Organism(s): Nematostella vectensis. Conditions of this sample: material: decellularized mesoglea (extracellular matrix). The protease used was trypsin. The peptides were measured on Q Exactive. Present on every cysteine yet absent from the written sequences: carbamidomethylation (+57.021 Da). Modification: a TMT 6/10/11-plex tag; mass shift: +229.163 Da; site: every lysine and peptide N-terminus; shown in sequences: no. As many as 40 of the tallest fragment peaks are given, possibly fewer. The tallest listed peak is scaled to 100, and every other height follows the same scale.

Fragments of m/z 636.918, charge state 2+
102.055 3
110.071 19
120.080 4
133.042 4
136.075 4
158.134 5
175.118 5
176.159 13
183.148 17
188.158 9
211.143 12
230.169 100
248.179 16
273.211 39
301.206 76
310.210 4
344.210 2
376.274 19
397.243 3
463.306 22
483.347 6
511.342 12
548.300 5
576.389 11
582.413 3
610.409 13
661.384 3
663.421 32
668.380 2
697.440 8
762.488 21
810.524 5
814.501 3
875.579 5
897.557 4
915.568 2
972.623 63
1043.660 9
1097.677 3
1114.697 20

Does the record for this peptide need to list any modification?
No, none.

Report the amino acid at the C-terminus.
K, lysine.

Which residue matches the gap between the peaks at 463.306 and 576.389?
They sit 113.083 apart, and that matches leucine or isoleucine (L/I) (residue mass 113.084).

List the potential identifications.
APIVSLSK [almost certain]

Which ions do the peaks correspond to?
m/z 230.169: tag ion
m/z 301.206: b1
m/z 972.623: y7
m/z 273.211: a1
m/z 663.421: y4
m/z 463.306: y2
m/z 762.488: y5
m/z 376.274: y1
m/z 183.148: int PI-CO
m/z 610.409: b4
m/z 211.143: int PI
m/z 511.342: b3
m/z 576.389: y3
m/z 697.440: b5
m/z 483.347: a3
m/z 810.524: b6
m/z 875.579: y6
m/z 310.210: int PIV
m/z 897.557: b7
m/z 582.413: a4
m/z 397.243: int PIVS

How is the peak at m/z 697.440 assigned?
m/z: 697.440 | Ion: b5 | Description: the first 5 residues (APIVS), charge 1+

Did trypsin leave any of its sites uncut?
Zero.